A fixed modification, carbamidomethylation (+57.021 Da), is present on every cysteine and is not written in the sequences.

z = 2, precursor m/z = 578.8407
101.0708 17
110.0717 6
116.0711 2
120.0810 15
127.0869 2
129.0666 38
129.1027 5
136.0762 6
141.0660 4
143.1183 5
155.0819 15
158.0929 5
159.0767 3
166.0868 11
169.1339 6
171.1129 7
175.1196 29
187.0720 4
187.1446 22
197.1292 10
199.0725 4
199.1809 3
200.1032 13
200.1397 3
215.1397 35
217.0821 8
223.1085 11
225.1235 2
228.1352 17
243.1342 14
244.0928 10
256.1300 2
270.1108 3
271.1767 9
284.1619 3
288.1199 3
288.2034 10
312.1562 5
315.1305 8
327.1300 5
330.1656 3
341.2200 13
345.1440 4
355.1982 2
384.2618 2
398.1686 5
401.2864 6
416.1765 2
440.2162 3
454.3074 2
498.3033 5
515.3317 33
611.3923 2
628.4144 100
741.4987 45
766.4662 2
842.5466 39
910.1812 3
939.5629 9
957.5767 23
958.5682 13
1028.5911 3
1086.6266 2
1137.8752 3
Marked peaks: y1 +R (175.1196); y2 +L (288.2034); y3 +I (401.2864); y4 +N (515.3317); y5 +L (628.4144); y6 +I (741.4987); y7 +T (842.5466); y8 +D (957.5767); b2 +AG (129.0666); b3 +A (200.1032); b4 +D (315.1305); b5 +T (416.1765); y1-NH3 (158.0929); y2-NH3 (271.1767); y3-NH3 (384.2618); y4-NH3 (498.3033); y5-NH3 (611.3923); y8-H2O (939.5629); b5-H2O (398.1686); a2 (101.0708); internal AD-CO (159.0767); internal AD (187.0720); internal TI-CO (187.1446); internal TI-H2O (197.1292); internal DT-H2O (199.0725); internal LN-CO (200.1397); internal TI (215.1397); internal DT (217.0821); internal LN (228.1352); internal GAD (244.0928); internal ADT-H2O (270.1108); internal ADT (288.1199); internal DTI-H2O (312.1562); internal DTI (330.1656); internal ILN (341.2200); internal GADT (345.1440)
Peptide candidates:
- AGADTILNILR (99%)
Mods: none
Theoretical neutral mass: 1155.6612 Da
Precursor mass error: +4.9 ppm
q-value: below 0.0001
Protein: Aminotransferase class V-fold PLP-dependent enzyme (yhfS, A0A0B7GSM4)
Observed mass: 1155.667 Da
Order not shown by the fragments: A1-G2

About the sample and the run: Conditions of this sample: material: cell pellet. The digesting enzyme was trypsin. These spectra were measured on Q Exactive.